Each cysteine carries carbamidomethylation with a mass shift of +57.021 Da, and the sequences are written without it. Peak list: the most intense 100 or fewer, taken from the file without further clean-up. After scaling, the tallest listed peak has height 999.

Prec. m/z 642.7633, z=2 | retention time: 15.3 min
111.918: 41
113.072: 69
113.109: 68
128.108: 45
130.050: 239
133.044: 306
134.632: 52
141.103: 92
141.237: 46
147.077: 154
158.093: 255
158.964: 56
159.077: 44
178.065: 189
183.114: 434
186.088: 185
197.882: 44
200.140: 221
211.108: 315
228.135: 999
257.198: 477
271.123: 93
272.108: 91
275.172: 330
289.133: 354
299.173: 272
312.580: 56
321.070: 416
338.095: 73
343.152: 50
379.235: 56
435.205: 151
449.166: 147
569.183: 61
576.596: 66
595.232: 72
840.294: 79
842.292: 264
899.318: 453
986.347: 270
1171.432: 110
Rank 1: INASGSCCCKQ (99%)
Mods: only the fixed ones; Elemental formula: C47H81N17O19S3; Theoretical neutral mass: 1283.5057 Da; Precursor mass error: +5.0 ppm; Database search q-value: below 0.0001; Measured neutral mass: 1283.512 Da
Interpreted peaks:
- 147.077: y1
- 275.172: y2
- 435.205: y3
- 595.232: y4
- 842.292: y6
- 899.318: y7
- 986.347: y8
- 1171.432: y10
- 228.135: b2
- 299.173: b3
- 130.050: y1-NH3
- 211.108: b2-NH3
- 200.140: a2
- 158.093: int(NA-CO)
- 159.077: int(AS)
- 186.088: int(NA)
- 289.133: int(CK)
- 321.070: int(CC)
- 449.166: int(CCK)
- 133.044: imm(C(cam))

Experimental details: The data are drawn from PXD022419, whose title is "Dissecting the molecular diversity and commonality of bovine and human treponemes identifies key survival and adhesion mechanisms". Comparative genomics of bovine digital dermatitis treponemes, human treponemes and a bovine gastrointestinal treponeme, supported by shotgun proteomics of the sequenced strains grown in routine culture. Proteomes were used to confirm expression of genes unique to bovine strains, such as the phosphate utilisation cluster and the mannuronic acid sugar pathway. Experimental condition: material: cell pellet. Enzymatic digestion was performed using trypsin. The instrument in this experiment was Q Exactive.